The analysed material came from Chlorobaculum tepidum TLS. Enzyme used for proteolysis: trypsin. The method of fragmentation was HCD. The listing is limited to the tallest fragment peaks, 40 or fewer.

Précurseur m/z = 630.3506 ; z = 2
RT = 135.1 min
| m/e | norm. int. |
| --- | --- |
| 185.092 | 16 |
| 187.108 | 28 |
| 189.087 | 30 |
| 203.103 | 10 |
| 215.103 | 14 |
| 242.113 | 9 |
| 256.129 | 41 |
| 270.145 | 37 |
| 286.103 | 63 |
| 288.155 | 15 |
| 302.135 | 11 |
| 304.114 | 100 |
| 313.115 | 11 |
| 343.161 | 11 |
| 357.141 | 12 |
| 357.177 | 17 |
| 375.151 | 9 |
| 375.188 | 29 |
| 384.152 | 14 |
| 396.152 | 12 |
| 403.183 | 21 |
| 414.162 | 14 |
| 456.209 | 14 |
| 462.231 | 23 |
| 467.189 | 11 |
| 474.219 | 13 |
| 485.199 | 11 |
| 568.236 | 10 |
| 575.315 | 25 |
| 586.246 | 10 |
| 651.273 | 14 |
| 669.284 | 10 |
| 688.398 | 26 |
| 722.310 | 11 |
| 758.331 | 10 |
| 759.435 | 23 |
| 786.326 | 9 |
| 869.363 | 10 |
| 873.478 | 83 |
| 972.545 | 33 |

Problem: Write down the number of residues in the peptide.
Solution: The peptide is 12 residues long.

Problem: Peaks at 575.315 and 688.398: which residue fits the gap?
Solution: Observed difference: 113.083. Matching residue: leucine or isoleucine (L/I). Residue mass: 113.084.

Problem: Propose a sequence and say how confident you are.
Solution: SSLVNALLGTER [0.99]

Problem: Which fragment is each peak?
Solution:
y4 462.231
y5 575.315
y6 688.398
y7 759.435
y8 873.478
y9 972.545
b3 288.155
b3-H2O 270.145